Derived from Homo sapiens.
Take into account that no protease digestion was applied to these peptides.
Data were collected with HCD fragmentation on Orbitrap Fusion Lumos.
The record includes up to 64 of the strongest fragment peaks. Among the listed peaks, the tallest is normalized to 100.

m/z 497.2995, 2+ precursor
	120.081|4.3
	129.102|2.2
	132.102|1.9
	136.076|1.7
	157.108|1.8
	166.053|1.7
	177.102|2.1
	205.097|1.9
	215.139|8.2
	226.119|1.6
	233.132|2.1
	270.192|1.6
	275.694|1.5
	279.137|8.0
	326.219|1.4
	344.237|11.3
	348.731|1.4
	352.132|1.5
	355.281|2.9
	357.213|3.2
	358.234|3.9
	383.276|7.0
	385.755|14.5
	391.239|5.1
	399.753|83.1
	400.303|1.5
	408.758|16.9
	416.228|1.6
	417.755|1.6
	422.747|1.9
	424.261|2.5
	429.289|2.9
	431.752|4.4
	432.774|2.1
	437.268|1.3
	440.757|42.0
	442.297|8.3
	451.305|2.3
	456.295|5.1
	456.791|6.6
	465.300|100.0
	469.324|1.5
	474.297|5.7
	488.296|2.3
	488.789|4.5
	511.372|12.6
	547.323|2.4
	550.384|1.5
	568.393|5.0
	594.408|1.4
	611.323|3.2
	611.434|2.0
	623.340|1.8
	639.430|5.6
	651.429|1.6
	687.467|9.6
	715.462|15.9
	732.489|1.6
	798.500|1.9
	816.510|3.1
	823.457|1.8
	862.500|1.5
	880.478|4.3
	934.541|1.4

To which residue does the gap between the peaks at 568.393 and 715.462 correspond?
The match is phenylalanine (F): gap 147.069, residue mass 147.068.

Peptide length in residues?
A total of 8 residues.

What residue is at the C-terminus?
L/I, that is, leucine or isoleucine.

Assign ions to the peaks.
120.081 = imm. F; 132.102 = y1; 215.139 = y2-CH4SO; 270.192 = b2; 275.694 = b5-H2O 2+; 279.137 = y2; 355.281 = a3; 358.234 = b6 2+; 383.276 = b3; 422.747 = b7-H2O 2+; 431.752 = b7 2+; 465.300 = parent-CH4SO 2+; 488.296 = parent-H2O 2+; 488.789 = parent-NH3 2+; 511.372 = b4; 547.323 = y5-CH4SO; 550.384 = b5-H2O; 568.393 = b5; 611.323 = y5; 687.467 = a6; 715.462 = b6; 798.500 = b7-CH4SO; 862.500 = b7

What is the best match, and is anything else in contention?
RIIKGFM(ox)I, almost certain, 99%

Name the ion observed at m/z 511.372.
The ion b4 gives the peak at m/z 511.372; it corresponds to the first 4 residues (RIIK), charge 1+.

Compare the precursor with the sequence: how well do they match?
Calc. m/z 497.2993, error +0.3 ppm.

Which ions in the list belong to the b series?
b2, b3, b4, b5, b6 and b7.